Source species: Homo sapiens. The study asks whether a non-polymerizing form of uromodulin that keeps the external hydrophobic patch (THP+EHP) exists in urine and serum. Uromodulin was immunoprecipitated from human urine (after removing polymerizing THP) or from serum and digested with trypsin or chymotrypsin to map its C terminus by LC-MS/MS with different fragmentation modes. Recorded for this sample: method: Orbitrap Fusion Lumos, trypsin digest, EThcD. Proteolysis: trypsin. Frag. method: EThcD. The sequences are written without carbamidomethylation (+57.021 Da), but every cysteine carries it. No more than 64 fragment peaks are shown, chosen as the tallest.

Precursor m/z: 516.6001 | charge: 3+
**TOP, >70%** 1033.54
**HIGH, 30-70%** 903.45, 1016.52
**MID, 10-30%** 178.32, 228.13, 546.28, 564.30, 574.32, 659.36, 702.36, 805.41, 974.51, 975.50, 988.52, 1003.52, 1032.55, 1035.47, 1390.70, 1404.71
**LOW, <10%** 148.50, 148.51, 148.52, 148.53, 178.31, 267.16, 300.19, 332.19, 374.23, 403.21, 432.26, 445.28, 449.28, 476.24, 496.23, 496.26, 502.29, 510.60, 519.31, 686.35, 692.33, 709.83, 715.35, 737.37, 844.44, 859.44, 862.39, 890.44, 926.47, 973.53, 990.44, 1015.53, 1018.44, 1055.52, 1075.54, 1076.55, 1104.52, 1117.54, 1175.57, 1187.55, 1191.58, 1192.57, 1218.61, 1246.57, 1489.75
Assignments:
300.19  internal-SVI
332.19  c3
374.23  z3
432.26  z4+1
445.28  c4
510.60  parent-18^3+
546.28  z5
574.32  c5
659.36  z6
702.36  z13^2+
844.44  z8
890.44  c8
1003.52  c9
1104.52  z10
1117.54  c10-1
1175.57  c11
1218.61  z11+1
1390.70  c13
1404.71  z13+1
Proposed peptides: {"QSVIEMANLDGSKR": "99%"}
Calculated monoisotopic mass: 1546.7773 Da
Taxon: Homo sapiens
Observed mass: 1546.778 Da
Stretches of unproven order: S2-V3, A7-N8, D10-G11, S12-K13